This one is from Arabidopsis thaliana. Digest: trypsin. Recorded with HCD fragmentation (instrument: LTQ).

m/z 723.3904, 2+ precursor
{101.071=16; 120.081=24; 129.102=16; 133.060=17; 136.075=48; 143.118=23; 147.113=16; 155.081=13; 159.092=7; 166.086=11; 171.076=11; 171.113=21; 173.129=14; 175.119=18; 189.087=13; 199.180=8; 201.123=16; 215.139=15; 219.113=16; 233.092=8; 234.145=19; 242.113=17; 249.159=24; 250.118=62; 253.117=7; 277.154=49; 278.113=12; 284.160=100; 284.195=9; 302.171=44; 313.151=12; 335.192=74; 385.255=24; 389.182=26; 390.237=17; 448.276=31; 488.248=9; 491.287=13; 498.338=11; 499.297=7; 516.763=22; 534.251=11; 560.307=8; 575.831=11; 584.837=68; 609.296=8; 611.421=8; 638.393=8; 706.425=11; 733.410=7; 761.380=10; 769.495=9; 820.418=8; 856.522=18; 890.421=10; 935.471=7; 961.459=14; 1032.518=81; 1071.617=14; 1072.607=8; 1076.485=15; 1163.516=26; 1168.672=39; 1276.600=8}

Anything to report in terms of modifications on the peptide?
Modifications to report: none.

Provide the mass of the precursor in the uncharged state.
The neutral mass is 1444.766 Da, from (m/z − 1.00728) × 2.

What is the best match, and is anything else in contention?
- NYPGSASSALLPIR, very high

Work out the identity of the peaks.
136.075 [immonium Y], 175.119 [y1], 242.113 [internal PGS], 250.118 [a2], 278.113 [b2], 313.151 [internal PGSA], 385.255 [y3], 498.338 [y4], 575.831 [y12-H2O++], 584.837 [y12++], 611.421 [y5], 769.495 [y7], 856.522 [y8], 1071.617 [y11], 1168.672 [y12]

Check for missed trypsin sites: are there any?
It has none.

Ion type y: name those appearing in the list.
y1, y3, y4, y5, y7, y8, y11 and y12.

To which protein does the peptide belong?
Aldehyde oxidase GLOX1 (GLOX1, Q9FYG4), residues 322 to 335 (shared; other genes: 2).